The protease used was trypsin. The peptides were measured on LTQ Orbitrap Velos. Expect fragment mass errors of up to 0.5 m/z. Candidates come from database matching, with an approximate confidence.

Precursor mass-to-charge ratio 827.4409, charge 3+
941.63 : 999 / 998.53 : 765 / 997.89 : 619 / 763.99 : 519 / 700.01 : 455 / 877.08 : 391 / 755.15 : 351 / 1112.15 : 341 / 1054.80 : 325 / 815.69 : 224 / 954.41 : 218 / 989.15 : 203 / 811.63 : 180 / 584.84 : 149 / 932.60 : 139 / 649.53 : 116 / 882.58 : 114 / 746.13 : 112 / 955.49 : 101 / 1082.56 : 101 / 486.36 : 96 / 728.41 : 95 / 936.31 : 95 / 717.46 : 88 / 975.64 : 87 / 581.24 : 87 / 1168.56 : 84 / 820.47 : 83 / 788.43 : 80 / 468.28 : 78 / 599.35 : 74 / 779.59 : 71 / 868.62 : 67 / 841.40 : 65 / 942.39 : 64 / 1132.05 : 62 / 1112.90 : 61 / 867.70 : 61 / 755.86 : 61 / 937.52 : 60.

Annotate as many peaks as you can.
717.46 y6, 788.43 y7, 1168.56 y10, 584.84 y10²⁺, 649.53 y11²⁺, 700.01 y12²⁺, 763.99 y13²⁺, 820.47 y14²⁺, 877.08 y15²⁺, 941.63 y16²⁺, 997.89 y17²⁺, 1054.80 y18²⁺, 1112.15 y19²⁺, 779.59 y20³⁺, 486.36 b5, 599.35 b6, 728.41 b7, 841.40 b8, 954.41 b9, 1082.56 b10, 882.58 b16²⁺, 975.64 b17²⁺, 1132.05 b20²⁺, 811.63 y14-H2O²⁺, 932.60 y16-H2O²⁺, 989.15 y17-H2O²⁺, 468.28 b5-H2O, 581.24 b6-H2O, 955.49 b9 iso1

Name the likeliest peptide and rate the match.
GSLDILEILQTEHQDAWTVLAK (0.99)

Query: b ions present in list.
b5, b6, b7, b8, b9, b10, b16, b17 and b20.